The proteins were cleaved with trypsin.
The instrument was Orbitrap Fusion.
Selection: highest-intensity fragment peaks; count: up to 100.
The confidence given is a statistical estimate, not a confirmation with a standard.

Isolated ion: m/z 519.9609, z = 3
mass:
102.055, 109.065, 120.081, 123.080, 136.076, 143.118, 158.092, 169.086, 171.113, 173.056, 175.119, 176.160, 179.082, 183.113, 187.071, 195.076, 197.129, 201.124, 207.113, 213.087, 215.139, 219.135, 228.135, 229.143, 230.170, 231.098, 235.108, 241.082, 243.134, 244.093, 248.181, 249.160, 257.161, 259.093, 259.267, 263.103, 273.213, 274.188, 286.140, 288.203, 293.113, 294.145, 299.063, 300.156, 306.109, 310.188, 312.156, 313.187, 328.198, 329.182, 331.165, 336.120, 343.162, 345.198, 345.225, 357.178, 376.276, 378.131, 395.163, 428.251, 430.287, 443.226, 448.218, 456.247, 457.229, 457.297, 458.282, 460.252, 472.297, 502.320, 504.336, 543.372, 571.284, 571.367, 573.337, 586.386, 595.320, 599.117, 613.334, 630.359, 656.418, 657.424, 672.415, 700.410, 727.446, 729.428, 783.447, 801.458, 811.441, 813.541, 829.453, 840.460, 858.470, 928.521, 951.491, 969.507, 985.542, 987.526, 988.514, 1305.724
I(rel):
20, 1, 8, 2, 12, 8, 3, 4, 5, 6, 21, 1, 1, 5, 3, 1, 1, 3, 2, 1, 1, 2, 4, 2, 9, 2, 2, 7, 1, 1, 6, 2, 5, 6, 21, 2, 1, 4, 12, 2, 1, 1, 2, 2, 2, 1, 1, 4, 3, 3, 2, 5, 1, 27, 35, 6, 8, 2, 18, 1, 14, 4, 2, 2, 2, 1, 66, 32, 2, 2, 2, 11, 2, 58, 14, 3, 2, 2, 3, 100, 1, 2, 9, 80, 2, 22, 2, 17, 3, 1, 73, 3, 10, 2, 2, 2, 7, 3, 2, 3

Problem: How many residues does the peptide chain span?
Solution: The peptide has 12 residues.

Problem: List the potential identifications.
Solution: [TMT6plex]-DLIEEVGLDAVR [99%]

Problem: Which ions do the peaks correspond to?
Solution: immonium E (102.055), int(GL-CO) (143.118), y1-NH3 (158.092), int(GL) (171.113), y1 (175.119), int(DA) (187.071), int(IE-CO) (215.139), intact tag (230.170), int(EE-CO) (231.098), int(EE-H2O) (241.082), int(IE) (243.134), y2-NH3 (257.161), int(EE) (259.093), y2 (274.188), int(EVG) (286.140), int(LDA) (300.156), y3-NH3 (328.198), b1 (345.198), y3 (345.225), int(GLDA) (357.178), a2 (430.287), y4-NH3 (443.226), b2 (458.282), y4 (460.252), a3 (543.372), b3 (571.367), y5 (573.337), y6-NH3 (613.334), y6 (630.359), a4 (672.415), b4 (700.410), y7 (729.428), a5 (801.458), b5-H2O (811.441), b5 (829.453), y8-H2O (840.460), y8 (858.470), b6 (928.521), y9-H2O (969.507), b7 (985.542)

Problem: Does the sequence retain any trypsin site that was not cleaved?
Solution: Missed cleavages: none.

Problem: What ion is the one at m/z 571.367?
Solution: m/z 571.367, ion b3, the first 3 residues (DLI), charge 1+.

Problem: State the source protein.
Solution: Arginine--tRNA ligase (argS, P46906), residues 395 to 406.